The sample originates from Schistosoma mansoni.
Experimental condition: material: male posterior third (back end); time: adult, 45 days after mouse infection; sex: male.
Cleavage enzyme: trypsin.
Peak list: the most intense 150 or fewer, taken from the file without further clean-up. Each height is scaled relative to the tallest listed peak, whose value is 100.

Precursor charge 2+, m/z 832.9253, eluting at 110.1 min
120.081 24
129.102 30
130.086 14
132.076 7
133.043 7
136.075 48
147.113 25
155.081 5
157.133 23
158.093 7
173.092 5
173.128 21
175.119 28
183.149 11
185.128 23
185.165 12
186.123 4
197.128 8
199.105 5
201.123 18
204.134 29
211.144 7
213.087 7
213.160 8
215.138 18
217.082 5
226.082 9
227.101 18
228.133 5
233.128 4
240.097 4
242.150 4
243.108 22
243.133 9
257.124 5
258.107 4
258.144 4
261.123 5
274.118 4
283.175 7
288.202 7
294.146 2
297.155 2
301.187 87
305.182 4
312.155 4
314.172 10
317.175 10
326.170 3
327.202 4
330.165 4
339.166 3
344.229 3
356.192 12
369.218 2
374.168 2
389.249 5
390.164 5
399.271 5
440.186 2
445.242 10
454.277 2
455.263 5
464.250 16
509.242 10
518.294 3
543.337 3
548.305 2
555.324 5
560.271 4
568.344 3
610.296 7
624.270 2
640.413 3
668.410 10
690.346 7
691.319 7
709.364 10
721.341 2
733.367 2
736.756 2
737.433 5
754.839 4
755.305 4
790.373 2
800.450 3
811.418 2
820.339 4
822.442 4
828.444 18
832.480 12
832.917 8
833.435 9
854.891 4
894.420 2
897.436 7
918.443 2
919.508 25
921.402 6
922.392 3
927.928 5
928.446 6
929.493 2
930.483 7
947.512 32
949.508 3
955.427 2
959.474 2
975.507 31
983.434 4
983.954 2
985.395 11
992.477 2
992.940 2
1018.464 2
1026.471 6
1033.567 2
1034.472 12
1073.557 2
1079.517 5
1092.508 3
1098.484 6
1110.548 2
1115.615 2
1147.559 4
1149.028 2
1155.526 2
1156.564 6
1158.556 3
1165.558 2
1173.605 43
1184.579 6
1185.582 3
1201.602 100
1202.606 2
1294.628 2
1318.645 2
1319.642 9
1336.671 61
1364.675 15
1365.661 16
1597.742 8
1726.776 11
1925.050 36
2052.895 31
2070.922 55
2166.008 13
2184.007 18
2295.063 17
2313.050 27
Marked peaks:
  1201.602 b10
  301.187 y3
  1336.671 a11
  136.075 imm(Y)
  1173.605 a10
  947.512 a8
  975.507 b8
  129.102 y1-H2O
  204.134 y2
  147.113 y1
  120.081 imm(F)
  828.444 b7
  464.250 y4
  1364.675 b11
  130.086 y1-NH3
  668.410 b6
  690.346 y6
  283.175 y3-H2O
  133.043 imm(C(cam))
  1184.579 b10-NH3
  555.324 b5
  390.164 PEY internal
  186.123 y2-H2O
  640.413 a6
  1092.508 y9-H2O
  1185.582 b10-NH3 13C
  1202.606 b10 13C
  454.277 b4
  811.418 b7-NH3
  374.168 FPE internal
ID: RSPLTIC[Carbamidomethyl]FPEYPGK
Confidence: 0.99
Also possible: nothing close
Mass error: -1.9 ppm; Share of listed intensity explained: 41%; Bond coverage: 9 of 13